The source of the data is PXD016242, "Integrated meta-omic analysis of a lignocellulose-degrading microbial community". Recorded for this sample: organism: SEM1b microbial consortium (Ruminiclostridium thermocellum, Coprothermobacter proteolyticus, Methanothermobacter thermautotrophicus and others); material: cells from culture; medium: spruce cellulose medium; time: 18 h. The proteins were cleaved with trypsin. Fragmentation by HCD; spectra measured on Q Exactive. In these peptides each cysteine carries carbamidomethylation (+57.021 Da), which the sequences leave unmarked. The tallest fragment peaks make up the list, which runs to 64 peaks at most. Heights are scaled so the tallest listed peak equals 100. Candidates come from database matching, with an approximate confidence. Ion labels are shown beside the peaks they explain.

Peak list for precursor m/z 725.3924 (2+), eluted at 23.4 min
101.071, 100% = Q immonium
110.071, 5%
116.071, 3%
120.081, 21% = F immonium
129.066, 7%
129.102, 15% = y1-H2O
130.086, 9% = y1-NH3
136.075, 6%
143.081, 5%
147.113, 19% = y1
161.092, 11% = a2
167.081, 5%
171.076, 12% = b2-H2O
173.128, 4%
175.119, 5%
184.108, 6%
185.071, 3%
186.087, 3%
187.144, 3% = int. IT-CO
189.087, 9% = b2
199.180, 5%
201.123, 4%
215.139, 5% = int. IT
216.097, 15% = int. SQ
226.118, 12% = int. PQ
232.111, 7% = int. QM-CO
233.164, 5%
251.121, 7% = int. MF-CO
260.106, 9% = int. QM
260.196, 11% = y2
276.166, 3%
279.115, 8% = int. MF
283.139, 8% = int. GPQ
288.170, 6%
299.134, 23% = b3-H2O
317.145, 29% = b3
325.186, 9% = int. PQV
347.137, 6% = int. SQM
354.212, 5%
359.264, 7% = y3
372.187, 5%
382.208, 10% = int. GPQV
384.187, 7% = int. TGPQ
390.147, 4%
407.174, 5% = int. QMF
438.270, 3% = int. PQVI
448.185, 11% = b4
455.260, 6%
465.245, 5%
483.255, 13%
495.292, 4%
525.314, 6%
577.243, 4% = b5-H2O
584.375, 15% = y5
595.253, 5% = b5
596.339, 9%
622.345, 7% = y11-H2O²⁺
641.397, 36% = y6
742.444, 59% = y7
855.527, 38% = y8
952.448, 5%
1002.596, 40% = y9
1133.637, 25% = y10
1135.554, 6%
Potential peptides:
1) TSQMFITGPQVIK (0.99)
Modifications: none
Theoretical neutral mass: 1448.7697 Da
Mass error: +0.4 ppm
Share of listed intensity explained: 81%
Cleavages seen: 10 of 12
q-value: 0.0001
Protein: Carboxyl transferase (Cthe_0699, A3DDA5)
Position in protein: 189-201
Species: Acetivibrio thermocellus
Observed mass: 1448.770 Da
Stretches of unproven order: T1-S2, P9-Q10